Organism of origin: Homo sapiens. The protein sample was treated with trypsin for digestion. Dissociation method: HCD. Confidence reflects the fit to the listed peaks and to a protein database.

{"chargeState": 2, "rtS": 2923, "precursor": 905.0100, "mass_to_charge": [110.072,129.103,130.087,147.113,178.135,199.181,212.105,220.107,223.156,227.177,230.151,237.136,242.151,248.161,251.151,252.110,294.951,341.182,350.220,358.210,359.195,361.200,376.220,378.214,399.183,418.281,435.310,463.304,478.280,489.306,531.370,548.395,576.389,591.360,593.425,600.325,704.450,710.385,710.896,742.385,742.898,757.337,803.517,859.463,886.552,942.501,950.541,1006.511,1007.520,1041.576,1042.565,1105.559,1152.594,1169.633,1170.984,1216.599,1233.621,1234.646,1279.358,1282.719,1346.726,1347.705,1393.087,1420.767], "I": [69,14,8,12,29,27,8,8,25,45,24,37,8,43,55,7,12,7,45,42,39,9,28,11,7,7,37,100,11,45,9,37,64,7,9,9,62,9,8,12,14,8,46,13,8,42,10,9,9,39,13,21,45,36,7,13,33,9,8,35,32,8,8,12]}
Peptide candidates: {"LLVHLQVM[+15.9949]NQQLQTK": 0.99}
Formula: C79H137N23O23S
Backbone bonds with an ion: 11 of 14
Residues whose order the peaks leave open: N9-Q11
Labelled peaks: 463.304 (b4) | 110.072 (imm H) | 576.389 (b5) | 704.450 (b6) | 251.151 (int HL) | 803.517 (b7) | 350.220 (int LVH) | 489.306 (y4) | 227.177 (b2) | 248.161 (y2) | 358.210 (y3-H2O) | 942.501 (y8-CH4SO) | 1041.576 (y9-CH4SO) | 359.195 (y3-NH3) | 435.310 (a4) | 548.395 (a5) | 237.136 (int VH) | 1169.633 (y10-CH4SO) | 1282.719 (y11-CH4SO) | 1233.621 (y10) | 1346.726 (y11) | 376.220 (y3) | 199.181 (a2) | 223.156 (int HL-CO) | 230.151 (y2-H2O) | 1105.559 (y9) | 129.103 (y1-H2O) | 1216.599 (y10-NH3) | 859.463 (y7) | 147.113 (y1) | 742.385 (y12(2+)) | 478.280 (int VHLQ) | 950.541 (b8) | 1007.520 (y8 isotope) | 1006.511 (y8) | 886.552 (b8-CH4SO) | 242.151 (int LQ) | 130.087 (y1-NH3)